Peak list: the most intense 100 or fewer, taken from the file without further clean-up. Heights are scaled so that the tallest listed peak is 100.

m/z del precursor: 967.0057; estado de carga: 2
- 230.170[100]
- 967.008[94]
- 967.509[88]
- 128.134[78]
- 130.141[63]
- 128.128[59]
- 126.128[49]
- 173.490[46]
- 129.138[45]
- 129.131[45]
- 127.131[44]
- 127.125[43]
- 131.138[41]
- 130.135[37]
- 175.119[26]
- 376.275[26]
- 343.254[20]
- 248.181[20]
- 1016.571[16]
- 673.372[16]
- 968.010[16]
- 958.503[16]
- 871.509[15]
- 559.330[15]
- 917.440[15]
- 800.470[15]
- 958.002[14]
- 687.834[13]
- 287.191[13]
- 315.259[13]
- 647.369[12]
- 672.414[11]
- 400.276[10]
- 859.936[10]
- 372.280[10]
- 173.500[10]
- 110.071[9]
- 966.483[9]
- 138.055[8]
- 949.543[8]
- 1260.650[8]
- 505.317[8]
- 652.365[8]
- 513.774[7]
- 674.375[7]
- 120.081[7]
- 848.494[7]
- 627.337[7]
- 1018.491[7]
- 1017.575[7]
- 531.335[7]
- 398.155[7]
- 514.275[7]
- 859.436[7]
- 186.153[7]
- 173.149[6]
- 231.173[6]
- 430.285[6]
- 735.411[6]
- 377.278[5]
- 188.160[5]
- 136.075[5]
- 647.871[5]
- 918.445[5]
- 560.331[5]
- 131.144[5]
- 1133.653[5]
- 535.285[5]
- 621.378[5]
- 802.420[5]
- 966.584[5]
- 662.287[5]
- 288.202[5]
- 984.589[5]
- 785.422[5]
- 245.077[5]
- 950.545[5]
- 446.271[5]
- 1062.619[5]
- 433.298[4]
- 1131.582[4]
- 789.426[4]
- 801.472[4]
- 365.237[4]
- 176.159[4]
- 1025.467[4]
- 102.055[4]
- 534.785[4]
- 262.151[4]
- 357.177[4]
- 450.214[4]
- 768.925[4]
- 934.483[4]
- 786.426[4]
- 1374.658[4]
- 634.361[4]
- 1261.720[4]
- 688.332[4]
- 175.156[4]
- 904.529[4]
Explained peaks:
175.119 → y1
262.151 → y2
446.271 → y4
1016.571 → y9
1260.650 → y11
287.191 → b1
400.276 → b2
673.372 → b5
802.420 → b6
917.440 → b7
1018.491 → b8
1131.582 → b9
1374.658 → b11
785.422 → y7-NH3
372.280 → a2
958.002 → precursor-H2O^2
967.008 → precursor^2
357.177 → internal-LNE
102.055 → imm E
230.170 → intact tag
126.128 → tag reporter
127.125 → tag reporter
127.131 → tag reporter
128.128 → tag reporter
128.134 → tag reporter
129.131 → tag reporter
129.138 → tag reporter
130.135 → tag reporter
130.141 → tag reporter
131.138 → tag reporter
131.144 → tag reporter
231.173 → intact tag 13C
674.375 → b5 13C
786.426 → y7-NH3 13C
918.445 → b7 13C
958.503 → precursor-H2O^2 13C
967.509 → precursor^2 13C
968.010 → precursor^2 13C2
1017.575 → y9 13C
Call: [TMT6plex]-GLGTDEDTLNEILASR [0.99]
Mods: a TMT 6/10/11-plex tag on the N-terminus; Formula: C78[13C]4H138N21[15N]O31; Monoisotopic mass: 1932.0003 Da; Precursor mass error: -1.8 ppm; Explained intensity: 68%; Bond coverage: 11 of 15; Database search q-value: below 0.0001
Likely also present: [TMT6plex]-LSEIQALTLTEEK[TMT6plex] (2+, m/z 967.06): y1 376.275, b2 430.285, y2 505.317, b3 559.330, y3 634.361, b4 672.414, y4 735.411, b5 800.470, y5 848.494, b6 871.509, y6 949.543, b7 984.589, y7 1062.619, y9 1261.720

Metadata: The analysed material came from Sus scrofa domesticus. Recorded for this sample: strain: Large White; material: myocardial tissue. Enzymatic digestion was performed using trypsin. Spectra from Orbitrap Fusion, fragmentation method HCD.